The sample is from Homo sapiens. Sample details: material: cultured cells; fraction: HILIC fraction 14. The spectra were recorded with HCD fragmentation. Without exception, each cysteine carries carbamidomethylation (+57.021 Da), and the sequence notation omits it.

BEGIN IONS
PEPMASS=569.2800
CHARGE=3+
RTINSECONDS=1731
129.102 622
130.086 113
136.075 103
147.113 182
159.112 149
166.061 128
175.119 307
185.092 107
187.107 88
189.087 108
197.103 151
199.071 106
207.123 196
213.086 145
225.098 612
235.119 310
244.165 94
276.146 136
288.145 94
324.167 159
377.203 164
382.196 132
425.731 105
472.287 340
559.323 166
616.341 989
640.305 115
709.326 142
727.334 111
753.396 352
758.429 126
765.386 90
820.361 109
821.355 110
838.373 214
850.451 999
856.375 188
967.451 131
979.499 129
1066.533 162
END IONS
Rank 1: HSVSTQSEPHGSPISR
Confidence in the match: 99%
Mods: none; Error: +0.1 ppm; Share of listed intensity explained: 72%; From protein: Valine--tRNA ligase, mitochondrial (VARS2, Q5ST30)
Labelled peaks:
ion	m/z
internal-SV-CO	159.112
y1	175.119
internal-SP	185.092
internal-SV	187.107
internal-ST	189.087
a2	197.103
internal-PH-CO	207.123
b2	225.098
internal-PH	235.119
b3	324.167
y7^2	377.203
y8^2	425.731
y4	472.287
y5	559.323
y6	616.341
b6	640.305
b7-H2O	709.326
b7	727.334
y7	753.396
b8-H2O	838.373
y8	850.451
b8	856.375
y9	979.499
y10	1066.533